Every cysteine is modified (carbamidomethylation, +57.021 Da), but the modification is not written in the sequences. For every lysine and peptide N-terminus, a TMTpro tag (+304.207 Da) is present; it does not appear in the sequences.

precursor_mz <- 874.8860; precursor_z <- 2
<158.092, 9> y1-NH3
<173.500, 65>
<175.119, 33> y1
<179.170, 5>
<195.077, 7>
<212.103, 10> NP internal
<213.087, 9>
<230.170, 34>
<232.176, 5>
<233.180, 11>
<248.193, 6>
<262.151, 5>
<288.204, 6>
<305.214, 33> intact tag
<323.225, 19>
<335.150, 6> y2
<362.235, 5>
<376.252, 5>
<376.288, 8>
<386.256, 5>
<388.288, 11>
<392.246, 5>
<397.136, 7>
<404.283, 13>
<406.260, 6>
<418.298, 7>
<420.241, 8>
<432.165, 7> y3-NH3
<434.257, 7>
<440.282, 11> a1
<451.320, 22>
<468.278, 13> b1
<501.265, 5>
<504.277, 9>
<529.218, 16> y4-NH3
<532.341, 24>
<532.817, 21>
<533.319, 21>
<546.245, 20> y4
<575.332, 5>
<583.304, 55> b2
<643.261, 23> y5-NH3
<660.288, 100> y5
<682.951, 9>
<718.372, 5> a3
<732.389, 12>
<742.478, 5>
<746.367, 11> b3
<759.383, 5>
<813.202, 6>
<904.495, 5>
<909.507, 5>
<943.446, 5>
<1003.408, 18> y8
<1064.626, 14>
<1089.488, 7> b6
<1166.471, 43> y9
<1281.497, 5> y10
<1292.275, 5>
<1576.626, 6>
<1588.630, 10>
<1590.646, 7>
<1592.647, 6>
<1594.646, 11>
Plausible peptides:
1) YDYPMDNPNCR [99%]
PTMs: only the fixed ones | Chemical formula: C68[13C]7H110N18[15N]2O24S2 | Theoretical neutral mass: 1747.7619 Da | Precursor mass error: -2.5 ppm | Bond coverage: 7 of 10 | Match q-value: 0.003 | Source protein: Phosphatidylinositol 4-kinase type 2-alpha (Pi4k2a, Q99M64) | Protein positions: 317-327 | Species: Rattus norvegicus | Neutral mass: 1747.757 Da

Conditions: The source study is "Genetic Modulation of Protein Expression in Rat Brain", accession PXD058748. Species sampled: Rattus norvegicus. Digestion: trypsin. Instrument used: Orbitrap Fusion. Fragmentation used: HCD.